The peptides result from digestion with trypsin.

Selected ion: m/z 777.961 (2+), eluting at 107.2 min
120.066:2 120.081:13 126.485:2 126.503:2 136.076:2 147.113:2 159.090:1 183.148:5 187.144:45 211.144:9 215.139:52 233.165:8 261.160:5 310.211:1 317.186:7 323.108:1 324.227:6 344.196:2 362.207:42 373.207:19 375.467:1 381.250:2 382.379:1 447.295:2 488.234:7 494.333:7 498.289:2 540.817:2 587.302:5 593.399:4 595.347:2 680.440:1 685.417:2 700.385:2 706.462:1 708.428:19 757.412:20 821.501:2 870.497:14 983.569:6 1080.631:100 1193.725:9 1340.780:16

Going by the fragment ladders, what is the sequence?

Taking the precursor at m/z 777.961 with its charge of 2+, we get a neutral mass of 1553.907 Da.

y ions, from the C-terminus, starting at water plus a proton (19.018):
y1 147.113: +128.095 = K
y3 373.207: +226.094 = tentatively E + P, order unknown
y4 488.234: +115.027 = D
y5 587.302: +99.068 = V
y6 700.385: +113.083 = L/I
y7 757.412: +57.027 = G
y8 870.497: +113.085 = L/I
y9 983.569: +113.072 = L/I
y10 1080.631: +97.062 = P
y11 1193.725: +113.094 = L/I
y12 1340.780: +147.055 = F
Remainder from the last y ion to MH+: 214.13 = tentatively L/I + T, order unknown

Here is the b series, read from the N-terminus and starting from a proton (1.007):
b2 215.139: +214.132 = tentatively L/I + T, order unknown
b3 362.207: +147.068 = F

Together the steps give (214.132 Da)FLPLLGLVD(226.094 Da)K, with each open stretch written as its mass. Mass does not tell L from I, so L stands for either.

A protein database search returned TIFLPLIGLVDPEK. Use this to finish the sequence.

- TI: calculated 214.132, observed 214.132
- PE: calculated 226.095, observed 226.094
Its calculated mass is 1553.907 Da, and the precursor gives 1553.907.

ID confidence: confident, 99%
Ions assigned:
m/z 120.081: imm(F)
m/z 147.113: y1
m/z 183.148: int. LP-CO
m/z 187.144: a2
m/z 211.144: int. LP
m/z 215.139: b2
m/z 233.165: int. IF-CO
m/z 261.160: int. IF
m/z 324.227: int. LPL
m/z 344.196: b3-H2O
m/z 362.207: b3
m/z 373.207: y3
m/z 381.250: int. PLIG
m/z 488.234: y4
m/z 494.333: int. PLIGL
m/z 540.817: y10 2+
m/z 587.302: y5
m/z 593.399: int. PLIGLV
m/z 700.385: y6
m/z 757.412: y7
m/z 870.497: y8
m/z 983.569: y9
m/z 1080.631: y10
m/z 1193.725: y11
m/z 1340.780: y12